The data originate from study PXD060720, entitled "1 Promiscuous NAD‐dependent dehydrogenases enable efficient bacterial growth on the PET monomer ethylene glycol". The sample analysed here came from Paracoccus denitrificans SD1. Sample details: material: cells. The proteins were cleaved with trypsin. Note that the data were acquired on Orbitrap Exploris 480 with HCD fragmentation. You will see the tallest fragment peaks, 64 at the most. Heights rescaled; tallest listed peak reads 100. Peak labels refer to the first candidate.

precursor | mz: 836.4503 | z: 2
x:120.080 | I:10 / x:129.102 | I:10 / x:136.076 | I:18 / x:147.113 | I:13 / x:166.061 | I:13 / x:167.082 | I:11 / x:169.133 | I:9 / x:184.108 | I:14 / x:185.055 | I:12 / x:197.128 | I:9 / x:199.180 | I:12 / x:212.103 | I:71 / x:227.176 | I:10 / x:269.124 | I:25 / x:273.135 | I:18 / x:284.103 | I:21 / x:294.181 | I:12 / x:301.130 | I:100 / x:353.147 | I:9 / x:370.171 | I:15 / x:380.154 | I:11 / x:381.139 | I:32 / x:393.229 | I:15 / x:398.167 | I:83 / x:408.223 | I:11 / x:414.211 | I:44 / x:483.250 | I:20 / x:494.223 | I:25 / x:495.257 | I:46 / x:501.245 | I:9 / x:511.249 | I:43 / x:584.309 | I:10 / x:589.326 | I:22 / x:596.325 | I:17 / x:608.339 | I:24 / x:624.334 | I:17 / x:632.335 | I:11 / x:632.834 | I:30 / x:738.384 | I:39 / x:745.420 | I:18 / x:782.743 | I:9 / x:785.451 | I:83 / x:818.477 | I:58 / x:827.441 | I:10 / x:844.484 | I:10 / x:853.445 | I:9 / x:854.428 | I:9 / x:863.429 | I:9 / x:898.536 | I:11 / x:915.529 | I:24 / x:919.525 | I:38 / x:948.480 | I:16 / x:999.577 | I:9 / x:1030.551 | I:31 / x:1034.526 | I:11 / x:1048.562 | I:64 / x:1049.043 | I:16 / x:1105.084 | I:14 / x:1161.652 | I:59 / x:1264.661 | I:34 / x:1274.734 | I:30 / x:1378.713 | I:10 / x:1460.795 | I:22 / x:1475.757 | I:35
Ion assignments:
147.113: y1+ +K
294.181: y2+ +F
408.223: y3+ +N
495.257: y4+ +S
608.339: y5+ +I
818.477: y7+ +PI
919.525: y8+ +T
1048.562: y9+ +E
1161.652: y10+ +I
1274.734: y11+ +I
1460.795: y13+ +GE
212.103: b2+ +PN
269.124: b3+ +G
398.167: b4+ +E
511.249: b5+ +I
624.334: b6+ +I
854.428: b8+ +ET
1378.713: b13+
129.102: y1-H2O+
1030.551: y9-H2O+
380.154: b4-H2O+
381.139: b4-NH3+
494.223: b5-NH3+
184.108: a2+
370.171: a4+
827.441: precursor-H2O++
199.180: II-CO internal
227.176: II internal
120.080: Imm-F
Peptide call: PNGEIIETPIISNFK
ID confidence: very strong, 99%
Mods: none
Precursor error: -1.1 ppm
Matched intensity: 52%
Taxon: Paracoccus denitrificans
Residues whose order the peaks leave open: P1-N2, P9-I10